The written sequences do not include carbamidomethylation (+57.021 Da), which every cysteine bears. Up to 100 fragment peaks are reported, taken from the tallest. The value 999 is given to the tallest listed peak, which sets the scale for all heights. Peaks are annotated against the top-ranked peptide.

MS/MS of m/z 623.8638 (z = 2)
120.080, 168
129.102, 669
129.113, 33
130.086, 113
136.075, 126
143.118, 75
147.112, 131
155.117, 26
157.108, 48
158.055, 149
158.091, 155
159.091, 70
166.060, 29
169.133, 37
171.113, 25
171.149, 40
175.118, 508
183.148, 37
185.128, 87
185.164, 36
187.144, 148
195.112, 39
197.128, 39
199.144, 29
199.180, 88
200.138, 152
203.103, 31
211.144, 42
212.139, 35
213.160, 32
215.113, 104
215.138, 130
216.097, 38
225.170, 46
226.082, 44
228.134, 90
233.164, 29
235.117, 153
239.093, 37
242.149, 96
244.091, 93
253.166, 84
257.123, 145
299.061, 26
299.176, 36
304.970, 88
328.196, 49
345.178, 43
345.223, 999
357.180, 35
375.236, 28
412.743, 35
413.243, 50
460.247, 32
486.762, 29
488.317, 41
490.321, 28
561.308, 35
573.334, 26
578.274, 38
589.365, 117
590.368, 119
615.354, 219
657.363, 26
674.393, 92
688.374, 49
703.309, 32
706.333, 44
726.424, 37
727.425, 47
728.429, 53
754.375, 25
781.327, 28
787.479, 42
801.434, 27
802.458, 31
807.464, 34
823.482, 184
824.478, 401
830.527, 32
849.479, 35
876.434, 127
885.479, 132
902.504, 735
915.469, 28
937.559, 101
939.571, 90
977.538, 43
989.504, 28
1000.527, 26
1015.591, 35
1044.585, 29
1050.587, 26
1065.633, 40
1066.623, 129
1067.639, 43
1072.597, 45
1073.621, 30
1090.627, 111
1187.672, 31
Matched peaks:
129.113 → a1
136.075 → imm(Y)
157.108 → y1-H2O
158.091 → y1-NH3
175.118 → y1
215.113 → y2-NH3
253.166 → b2-NH3
328.196 → y3-NH3
345.223 → y3
460.247 → y4
561.308 → b4
573.334 → y5
615.354 → parent-NH3^2
657.363 → b5-NH3
674.393 → b5
787.479 → b6
849.479 → y7
885.479 → b7-NH3
902.504 → b7
977.538 → y8
1015.591 → b8
1090.627 → y9
Interpretation: RLQYLIDLGR
Certainty: secure
Next best: none in contention
Molecular formula: C56H95N17O15
Precursor error: -5.1 ppm
Share of listed intensity explained: 39%
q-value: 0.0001
Protein: Large ribosomal subunit protein uL15m (Mrpl15, Q9CPR5)
Protein's organism: Mus musculus

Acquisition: This sample is of Mus musculus origin. The sample: material: male germ cells; fraction: fraction 5. The peptides result from digestion with trypsin. Instrument: Q Exactive HF, HCD.